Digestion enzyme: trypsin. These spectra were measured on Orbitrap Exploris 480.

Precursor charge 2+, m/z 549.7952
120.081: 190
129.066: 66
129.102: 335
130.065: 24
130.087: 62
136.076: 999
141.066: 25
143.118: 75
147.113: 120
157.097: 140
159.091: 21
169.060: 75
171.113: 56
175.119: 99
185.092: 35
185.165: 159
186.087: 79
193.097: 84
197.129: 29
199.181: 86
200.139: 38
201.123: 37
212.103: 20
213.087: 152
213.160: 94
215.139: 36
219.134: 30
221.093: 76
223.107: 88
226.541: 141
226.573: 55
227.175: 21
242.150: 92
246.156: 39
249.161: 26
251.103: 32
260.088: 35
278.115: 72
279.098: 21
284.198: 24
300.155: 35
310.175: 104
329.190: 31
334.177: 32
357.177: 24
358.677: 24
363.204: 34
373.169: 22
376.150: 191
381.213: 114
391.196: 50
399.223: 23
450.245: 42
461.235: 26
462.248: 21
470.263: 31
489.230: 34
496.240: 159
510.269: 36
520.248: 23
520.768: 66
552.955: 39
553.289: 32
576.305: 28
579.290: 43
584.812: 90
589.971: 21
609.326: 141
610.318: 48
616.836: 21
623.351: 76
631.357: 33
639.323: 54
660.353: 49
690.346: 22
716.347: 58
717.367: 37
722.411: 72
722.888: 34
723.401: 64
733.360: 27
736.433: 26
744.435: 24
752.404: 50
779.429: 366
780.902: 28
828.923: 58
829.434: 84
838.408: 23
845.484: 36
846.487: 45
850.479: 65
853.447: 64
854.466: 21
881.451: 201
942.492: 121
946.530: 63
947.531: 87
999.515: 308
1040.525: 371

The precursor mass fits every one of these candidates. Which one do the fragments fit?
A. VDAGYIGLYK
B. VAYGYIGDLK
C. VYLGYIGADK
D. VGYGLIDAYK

D.

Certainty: 0.99
Annotated peaks: 147.113 y1; 310.175 y2; 381.213 y3; 496.240 y4; 609.326 y5; 722.411 y6; 779.429 y7; 942.492 y8; 999.515 y9; 157.097 b2; 130.087 y1-NH3; 363.204 y3-H2O; 129.102 a2; 278.115 int. GYG; 284.198 int. GLI; 300.155 int. IDA; 334.177 int. YGL; 391.196 int. GYGL; 399.223 int. GLID; 136.076 imm Y